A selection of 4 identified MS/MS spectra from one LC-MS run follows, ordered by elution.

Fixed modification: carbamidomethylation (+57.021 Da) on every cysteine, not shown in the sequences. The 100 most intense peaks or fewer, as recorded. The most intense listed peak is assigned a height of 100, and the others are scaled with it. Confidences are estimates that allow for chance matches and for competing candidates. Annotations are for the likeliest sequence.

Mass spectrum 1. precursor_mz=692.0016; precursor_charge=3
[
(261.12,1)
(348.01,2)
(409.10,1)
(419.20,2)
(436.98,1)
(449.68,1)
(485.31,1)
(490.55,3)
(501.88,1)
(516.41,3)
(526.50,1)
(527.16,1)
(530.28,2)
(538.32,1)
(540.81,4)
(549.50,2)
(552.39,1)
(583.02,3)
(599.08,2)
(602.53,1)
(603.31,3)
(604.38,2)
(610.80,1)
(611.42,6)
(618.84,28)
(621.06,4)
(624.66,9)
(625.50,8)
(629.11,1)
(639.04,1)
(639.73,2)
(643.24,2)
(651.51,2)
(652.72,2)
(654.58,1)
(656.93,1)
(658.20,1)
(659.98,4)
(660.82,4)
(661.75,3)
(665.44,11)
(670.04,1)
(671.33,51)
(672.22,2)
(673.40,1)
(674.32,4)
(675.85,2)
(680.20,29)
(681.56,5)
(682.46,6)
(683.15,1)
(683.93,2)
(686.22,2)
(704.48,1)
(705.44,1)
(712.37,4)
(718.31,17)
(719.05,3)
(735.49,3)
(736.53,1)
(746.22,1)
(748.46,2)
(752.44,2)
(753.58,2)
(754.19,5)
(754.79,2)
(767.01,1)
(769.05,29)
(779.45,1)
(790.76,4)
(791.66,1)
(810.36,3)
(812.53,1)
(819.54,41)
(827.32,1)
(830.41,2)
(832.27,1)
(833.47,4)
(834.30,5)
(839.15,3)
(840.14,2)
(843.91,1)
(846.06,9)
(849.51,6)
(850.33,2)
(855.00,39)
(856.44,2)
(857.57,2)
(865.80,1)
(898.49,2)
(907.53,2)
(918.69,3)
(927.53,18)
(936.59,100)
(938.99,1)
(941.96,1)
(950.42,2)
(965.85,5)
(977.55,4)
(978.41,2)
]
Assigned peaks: 660.82: y_12++; 718.31: y_13++; 769.05: y_14++; 819.54: y_15++; 855.00: y_16++; 936.59: y_17++; 624.66: y_17+++; 754.19: b_7; 833.47: y_7-H2O; 846.06: y_16-H2O++; 927.53: y_17-H2O++; 618.84: y_17-H2O+++
Sequence: TTYATTN(deam)AAAQQVGYRDNK
Probability correct: 0.98
Close rivals: nothing close

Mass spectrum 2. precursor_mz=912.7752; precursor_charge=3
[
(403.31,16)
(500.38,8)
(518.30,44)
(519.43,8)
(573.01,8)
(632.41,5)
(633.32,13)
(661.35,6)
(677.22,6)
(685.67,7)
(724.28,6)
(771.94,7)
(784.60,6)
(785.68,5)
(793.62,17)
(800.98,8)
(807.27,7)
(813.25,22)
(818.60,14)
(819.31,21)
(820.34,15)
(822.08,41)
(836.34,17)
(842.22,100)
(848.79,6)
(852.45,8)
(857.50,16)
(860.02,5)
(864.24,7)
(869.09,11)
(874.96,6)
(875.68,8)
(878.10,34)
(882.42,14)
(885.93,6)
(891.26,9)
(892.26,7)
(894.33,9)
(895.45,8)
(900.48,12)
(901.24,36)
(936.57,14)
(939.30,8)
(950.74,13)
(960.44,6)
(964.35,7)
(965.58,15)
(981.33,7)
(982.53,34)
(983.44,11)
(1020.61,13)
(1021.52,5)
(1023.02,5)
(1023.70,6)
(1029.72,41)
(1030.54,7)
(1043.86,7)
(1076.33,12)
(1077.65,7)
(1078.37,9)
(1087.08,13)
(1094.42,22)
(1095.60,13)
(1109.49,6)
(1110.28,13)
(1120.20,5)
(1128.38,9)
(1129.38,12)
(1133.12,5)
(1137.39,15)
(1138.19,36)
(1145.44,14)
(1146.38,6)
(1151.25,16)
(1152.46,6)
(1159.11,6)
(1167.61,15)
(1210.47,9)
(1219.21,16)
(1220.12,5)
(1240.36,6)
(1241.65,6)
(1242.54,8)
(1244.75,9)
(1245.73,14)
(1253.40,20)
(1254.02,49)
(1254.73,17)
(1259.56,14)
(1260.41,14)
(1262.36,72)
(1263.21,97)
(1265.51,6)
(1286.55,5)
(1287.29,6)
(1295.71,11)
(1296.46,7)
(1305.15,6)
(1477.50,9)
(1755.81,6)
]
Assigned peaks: 403.31: y_4; 518.30: y_5; 633.32: y_6; 819.31: y_7; 982.53: y_8; 1145.44: y_9; 1259.56: y_10; 793.62: y_13++; 822.08: y_14++; 857.50: y_15++; 901.24: y_16++; 965.58: y_17++; 1029.72: y_18++; 1087.08: y_19++; 1137.39: y_20++; 1219.21: y_21++; 1262.36: y_22++; 842.22: y_22+++; 936.57: b_8; 1094.42: b_10; 1477.50: b_14; 878.10: b_16++; 1110.28: b_19++; 1167.61: b_20++; 1260.41: b_22++; 1295.71: b_23++; 964.35: y_8-H2O; 1241.65: y_10-H2O; 1242.54: y_10-NH3; 1020.61: y_18-H2O++; 661.35: b_6-H2O; 1286.55: b_23-H2O++; 869.09: b_16-H2O++ or y_23-H2O+++; 1128.38: y_9-NH3 or y_20-H2O++; 519.43: y_5 13C; 983.44: y_8 13C; 1095.60: b_10 13C; 1146.38: y_9 13C
Sequence: LVSYTDKESAGPTQNYYWDN(deam)GKAK
Probability correct: 0.99
Close rivals: nothing close

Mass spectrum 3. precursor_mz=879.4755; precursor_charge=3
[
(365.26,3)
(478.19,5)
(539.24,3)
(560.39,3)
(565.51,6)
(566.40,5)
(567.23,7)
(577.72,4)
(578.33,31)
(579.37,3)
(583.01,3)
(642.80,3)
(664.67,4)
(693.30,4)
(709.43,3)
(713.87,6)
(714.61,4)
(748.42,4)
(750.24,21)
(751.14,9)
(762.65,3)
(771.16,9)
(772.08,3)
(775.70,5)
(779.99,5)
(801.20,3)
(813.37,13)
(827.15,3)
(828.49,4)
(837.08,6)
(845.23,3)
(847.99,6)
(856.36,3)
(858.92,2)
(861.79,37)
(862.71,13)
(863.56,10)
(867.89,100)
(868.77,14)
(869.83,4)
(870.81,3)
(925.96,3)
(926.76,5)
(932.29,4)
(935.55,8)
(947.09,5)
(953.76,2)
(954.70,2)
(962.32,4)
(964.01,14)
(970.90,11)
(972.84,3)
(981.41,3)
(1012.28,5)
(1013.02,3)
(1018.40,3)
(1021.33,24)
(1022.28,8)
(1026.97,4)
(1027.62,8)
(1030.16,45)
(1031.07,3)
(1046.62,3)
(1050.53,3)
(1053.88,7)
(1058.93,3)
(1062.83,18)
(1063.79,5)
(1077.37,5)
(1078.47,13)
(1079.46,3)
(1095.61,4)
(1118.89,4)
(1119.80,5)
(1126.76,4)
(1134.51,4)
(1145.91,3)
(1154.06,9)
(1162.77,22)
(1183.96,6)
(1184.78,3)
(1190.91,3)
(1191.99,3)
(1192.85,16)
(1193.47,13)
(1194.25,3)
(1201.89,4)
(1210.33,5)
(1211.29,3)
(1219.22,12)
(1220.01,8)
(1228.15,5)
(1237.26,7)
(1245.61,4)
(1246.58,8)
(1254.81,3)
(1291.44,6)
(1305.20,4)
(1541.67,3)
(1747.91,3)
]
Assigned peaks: 578.33: y_6; 693.30: y_7; 750.24: y_8; 1078.47: y_11; 1541.67: y_15; 970.90: y_18++; 1026.97: y_19++; 1062.83: y_20++; 1162.77: y_22++; 1219.22: y_23++; 813.37: y_23+++; 1254.81: y_24++; 1095.61: b_10; 779.99: b_14++; 1030.16: b_19++; 771.16: b_14-H2O++ or y_15++; 964.01: b_18-NH3++ or b_18-H2O++; 1154.06: y_22-NH3++ or y_22-H2O++; 1193.47: b_23-H2O++ or b_23-NH3++; 579.37: y_6 13C; 751.14: y_8 13C; 1079.46: y_11 13C
Sequence: QALSLAINRKSYVNNTLGN(deam)GSTVSK
Probability correct: 0.99
Close rivals: nothing close

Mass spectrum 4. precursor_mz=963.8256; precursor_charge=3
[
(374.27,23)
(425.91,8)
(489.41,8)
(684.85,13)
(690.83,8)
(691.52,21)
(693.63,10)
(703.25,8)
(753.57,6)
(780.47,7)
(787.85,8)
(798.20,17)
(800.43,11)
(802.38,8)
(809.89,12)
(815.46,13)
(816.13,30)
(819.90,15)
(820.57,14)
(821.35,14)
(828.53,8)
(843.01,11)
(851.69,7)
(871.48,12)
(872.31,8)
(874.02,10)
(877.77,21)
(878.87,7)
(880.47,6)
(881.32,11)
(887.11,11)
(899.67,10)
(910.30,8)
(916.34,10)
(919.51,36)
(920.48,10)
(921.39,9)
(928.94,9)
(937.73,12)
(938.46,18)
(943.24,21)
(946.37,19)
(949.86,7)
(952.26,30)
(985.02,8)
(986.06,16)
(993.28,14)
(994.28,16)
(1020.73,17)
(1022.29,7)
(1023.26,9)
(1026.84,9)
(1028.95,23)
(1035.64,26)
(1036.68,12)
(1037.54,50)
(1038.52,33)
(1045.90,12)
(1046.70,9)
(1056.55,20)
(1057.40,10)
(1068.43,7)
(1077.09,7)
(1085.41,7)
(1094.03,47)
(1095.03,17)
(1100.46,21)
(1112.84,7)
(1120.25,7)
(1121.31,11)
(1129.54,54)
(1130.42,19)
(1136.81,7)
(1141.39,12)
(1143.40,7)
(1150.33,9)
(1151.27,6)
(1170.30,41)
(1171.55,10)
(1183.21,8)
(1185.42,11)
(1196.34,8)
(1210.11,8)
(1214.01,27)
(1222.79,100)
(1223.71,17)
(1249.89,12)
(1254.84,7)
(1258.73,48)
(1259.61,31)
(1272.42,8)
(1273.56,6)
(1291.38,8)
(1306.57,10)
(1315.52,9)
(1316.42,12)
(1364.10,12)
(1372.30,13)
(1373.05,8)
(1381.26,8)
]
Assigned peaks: 374.27: y_3; 489.41: y_4; 691.52: y_6; 820.57: y_7; 919.51: y_8; 1056.55: y_9; 1170.30: y_10; 800.43: y_14++; 874.02: y_15++; 1037.54: y_18++; 1094.03: y_19++; 1129.54: y_20++; 1222.79: y_21++; 1272.42: y_22++; 986.06: b_18++; 1035.64: b_19++; 1100.46: b_20++; 1258.73: b_23++; 1372.30: b_25++; 802.38: y_7-H2O; 851.69: b_16-H2O++; 703.25: b_7 or b_13++; 877.77: y_23+++ or b_24+++; 1315.52: b_24++ or y_23++; 920.48: y_8 13C; 1057.40: y_9 13C
Sequence: SGDSVWAIAQKFNTTINHVETTN(deam)NIK
Probability correct: 0.90
Close rivals: SGDSVWAIAQKFNTTINHVETTNN(deam)IK, 0.05
Positional isomers that this scan does not fully resolve.

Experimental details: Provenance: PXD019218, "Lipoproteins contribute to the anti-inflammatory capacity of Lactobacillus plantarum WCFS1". The sample is from Lactiplantibacillus plantarum WCFS1. Lactobacillus plantarum WCFS1 wild type and its lgt (prolipoprotein diacylglyceryl transferase) deletion mutant were compared by proteomics of culture supernatant proteins. The aim was to see how loss of lipoprotein acylation changes the secreted proteins, including release of lipoproteins. The sample: strain: WCFS1; material: culture supernatant proteins; medium: chemically defined medium; extract: TCA precipitation, SDS-PAGE gel slices; genotype: lgt deletion mutant; fraction: gel slice 5. The protease here was trypsin. Acquisition details: instrument LTQ Orbitrap, fragmentation CID. Fragment m/z values are accurate only to about 0.5.